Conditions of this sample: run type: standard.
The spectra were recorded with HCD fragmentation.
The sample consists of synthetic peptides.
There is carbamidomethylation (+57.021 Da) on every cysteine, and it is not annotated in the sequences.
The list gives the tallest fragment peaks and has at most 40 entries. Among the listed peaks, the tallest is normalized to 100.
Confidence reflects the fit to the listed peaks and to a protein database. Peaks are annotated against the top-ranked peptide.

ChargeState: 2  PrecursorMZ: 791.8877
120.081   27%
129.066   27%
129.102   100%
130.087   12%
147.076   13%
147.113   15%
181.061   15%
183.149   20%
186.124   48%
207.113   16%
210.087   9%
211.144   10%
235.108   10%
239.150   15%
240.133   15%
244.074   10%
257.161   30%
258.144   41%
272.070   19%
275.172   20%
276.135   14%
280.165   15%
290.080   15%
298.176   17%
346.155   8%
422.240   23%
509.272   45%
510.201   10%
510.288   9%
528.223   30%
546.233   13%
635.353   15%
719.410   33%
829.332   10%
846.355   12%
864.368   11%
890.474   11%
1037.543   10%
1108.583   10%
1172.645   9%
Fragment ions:
- immonium F, 120.081
- y1-H2O+, 129.102
- y1-NH3+, 130.087
- y1+, 147.113
- internal-PI-CO, 183.149
- internal-GK, 186.124
- internal-SF-CO, 207.113
- internal-PI, 211.144
- internal-SF, 235.108
- y2-H2O+, 257.161
- y2-NH3+, 258.144
- b2-H2O+, 272.070
- y2+, 275.172
- internal-FQ, 276.135
- internal-PIS-H2O, 280.165
- b2+, 290.080
- internal-PIS, 298.176
- internal-CGK, 346.155
- y3+, 422.240
- y4+, 509.272
- b5-H2O+, 528.223
- b5+, 546.233
- y6+, 719.410
- b8-H2O+, 846.355
- b8+, 864.368
- y8+, 890.474
- y9+, 1037.543
- y10+, 1108.583
Peptide: ECGKAFGNPISFQK, 99%
Calculated monoisotopic mass: 1581.7610 Da; Error: -0.1 ppm; Explained intensity: 80%; Precursor neutral mass: 1581.761 Da